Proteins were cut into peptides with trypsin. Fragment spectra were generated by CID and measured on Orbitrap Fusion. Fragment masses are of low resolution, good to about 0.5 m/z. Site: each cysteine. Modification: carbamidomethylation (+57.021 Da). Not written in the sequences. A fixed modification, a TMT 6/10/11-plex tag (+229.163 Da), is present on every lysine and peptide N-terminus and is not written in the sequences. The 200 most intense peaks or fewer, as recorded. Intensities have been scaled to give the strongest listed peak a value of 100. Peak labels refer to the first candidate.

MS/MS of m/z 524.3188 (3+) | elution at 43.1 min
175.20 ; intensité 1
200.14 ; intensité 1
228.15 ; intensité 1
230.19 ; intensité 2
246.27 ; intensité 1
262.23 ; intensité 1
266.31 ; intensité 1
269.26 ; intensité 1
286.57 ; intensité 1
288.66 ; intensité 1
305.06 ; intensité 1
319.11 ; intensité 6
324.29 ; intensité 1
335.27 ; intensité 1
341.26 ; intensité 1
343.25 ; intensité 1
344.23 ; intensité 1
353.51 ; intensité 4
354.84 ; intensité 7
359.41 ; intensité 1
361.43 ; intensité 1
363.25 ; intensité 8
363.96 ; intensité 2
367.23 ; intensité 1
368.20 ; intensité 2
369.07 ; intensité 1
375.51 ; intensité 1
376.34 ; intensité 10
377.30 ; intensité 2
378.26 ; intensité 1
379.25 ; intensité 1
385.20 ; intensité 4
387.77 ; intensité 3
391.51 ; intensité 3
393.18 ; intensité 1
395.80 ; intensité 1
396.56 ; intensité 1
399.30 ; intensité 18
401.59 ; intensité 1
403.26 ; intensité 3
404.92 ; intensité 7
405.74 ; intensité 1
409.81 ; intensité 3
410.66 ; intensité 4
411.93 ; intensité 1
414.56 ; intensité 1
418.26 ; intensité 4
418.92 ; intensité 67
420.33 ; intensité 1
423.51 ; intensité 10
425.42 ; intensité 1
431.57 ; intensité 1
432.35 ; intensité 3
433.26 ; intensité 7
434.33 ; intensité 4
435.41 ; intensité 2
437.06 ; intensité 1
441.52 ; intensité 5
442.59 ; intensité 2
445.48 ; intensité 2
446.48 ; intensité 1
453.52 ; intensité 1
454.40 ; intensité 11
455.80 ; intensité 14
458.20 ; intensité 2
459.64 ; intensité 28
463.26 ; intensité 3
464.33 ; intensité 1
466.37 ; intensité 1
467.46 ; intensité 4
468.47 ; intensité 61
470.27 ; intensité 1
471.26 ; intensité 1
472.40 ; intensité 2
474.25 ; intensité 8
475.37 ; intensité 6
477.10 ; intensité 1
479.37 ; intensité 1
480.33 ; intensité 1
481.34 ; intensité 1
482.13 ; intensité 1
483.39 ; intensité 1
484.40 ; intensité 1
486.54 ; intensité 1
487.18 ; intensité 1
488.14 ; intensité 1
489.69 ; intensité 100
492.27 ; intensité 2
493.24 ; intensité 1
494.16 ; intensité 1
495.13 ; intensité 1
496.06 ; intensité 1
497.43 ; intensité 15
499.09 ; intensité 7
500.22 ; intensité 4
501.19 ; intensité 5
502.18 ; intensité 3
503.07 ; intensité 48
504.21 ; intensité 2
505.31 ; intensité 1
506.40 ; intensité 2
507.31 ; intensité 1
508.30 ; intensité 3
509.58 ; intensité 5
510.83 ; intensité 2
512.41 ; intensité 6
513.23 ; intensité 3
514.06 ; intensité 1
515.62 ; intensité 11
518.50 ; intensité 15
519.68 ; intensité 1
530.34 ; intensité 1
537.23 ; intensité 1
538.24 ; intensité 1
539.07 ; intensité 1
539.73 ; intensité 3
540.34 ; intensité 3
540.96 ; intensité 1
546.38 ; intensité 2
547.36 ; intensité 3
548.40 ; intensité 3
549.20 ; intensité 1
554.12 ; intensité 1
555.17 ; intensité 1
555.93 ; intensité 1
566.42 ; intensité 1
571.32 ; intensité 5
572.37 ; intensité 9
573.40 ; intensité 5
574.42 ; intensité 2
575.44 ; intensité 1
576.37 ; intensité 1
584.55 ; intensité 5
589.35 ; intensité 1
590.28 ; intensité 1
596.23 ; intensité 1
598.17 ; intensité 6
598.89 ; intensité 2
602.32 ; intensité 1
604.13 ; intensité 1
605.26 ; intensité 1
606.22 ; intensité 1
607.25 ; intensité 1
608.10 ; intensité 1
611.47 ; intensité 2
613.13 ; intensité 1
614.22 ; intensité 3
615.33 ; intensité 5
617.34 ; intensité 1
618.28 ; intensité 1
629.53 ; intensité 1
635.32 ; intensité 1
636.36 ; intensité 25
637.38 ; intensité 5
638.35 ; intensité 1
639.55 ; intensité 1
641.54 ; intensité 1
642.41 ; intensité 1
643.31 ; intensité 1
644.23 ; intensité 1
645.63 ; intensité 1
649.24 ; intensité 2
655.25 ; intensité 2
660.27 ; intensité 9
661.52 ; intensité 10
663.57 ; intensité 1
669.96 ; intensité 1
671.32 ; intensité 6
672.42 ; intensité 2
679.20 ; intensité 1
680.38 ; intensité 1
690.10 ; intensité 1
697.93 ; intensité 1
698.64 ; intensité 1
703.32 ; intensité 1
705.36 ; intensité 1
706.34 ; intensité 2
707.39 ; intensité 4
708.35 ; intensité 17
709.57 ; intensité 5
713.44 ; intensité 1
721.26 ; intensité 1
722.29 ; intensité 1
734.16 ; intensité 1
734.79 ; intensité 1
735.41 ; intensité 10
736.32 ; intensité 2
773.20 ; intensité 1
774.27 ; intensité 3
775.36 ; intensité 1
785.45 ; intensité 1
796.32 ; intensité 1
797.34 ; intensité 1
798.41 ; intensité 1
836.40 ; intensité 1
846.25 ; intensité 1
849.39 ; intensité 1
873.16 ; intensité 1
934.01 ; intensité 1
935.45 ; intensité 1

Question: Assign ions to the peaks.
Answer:
376.34 → y(1)
377.30 → y(1) 13C
418.92 → b(5)²⁺
432.35 → y(5)²⁺
459.64 → b(6)-H2O²⁺ or b(6)-NH3²⁺
468.47 → b(6)²⁺
518.50 → parent-H2O³⁺
571.32 → b(3)
636.36 → y(3)
637.38 → y(3) 13C
708.35 → b(4)
735.41 → y(4)
736.32 → y(4) 13C

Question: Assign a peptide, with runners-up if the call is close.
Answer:
  IVEHQVLM(ox)K, probability 95%

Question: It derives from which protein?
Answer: Calcium/calmodulin-dependent protein kinase type IV (CAMK4, Q16566), residues 191 to 199.